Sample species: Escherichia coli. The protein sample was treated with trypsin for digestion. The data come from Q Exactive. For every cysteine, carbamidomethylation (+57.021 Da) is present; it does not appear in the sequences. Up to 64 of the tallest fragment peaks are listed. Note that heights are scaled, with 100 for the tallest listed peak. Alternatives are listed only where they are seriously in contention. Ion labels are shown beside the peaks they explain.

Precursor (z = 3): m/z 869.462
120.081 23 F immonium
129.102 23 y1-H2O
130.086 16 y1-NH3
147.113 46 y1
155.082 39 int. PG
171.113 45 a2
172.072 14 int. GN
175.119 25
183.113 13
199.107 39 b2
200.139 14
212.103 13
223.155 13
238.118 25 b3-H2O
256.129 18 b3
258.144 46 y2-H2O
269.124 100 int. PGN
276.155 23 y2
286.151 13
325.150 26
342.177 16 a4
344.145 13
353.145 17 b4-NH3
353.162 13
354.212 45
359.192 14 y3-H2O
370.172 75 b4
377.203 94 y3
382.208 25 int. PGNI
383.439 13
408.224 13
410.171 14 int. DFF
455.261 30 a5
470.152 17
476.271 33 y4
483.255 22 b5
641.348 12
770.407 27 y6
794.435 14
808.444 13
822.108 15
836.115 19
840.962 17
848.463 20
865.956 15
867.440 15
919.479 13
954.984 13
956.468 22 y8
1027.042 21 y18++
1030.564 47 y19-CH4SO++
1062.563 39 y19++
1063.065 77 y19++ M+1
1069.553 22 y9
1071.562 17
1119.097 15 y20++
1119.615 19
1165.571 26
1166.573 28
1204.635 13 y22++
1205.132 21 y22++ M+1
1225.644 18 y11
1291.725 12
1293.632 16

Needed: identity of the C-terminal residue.
Residue: lysine (K).

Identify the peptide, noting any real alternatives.
TPGNIAAIRPM[+15.9949]KDGVIADFFVTEK (very high, 99%)

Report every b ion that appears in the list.
b2, b3, b4 and b5.

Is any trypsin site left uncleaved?
Yes; the enzyme missed 1, after K12.

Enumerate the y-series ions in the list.
y1, y2, y3, y4, y6, y8, y9, y11, y18, y19, y20 and y22.

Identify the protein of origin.
Cell shape-determining protein MreB (mreB, P0A9X4), residues 66 to 89.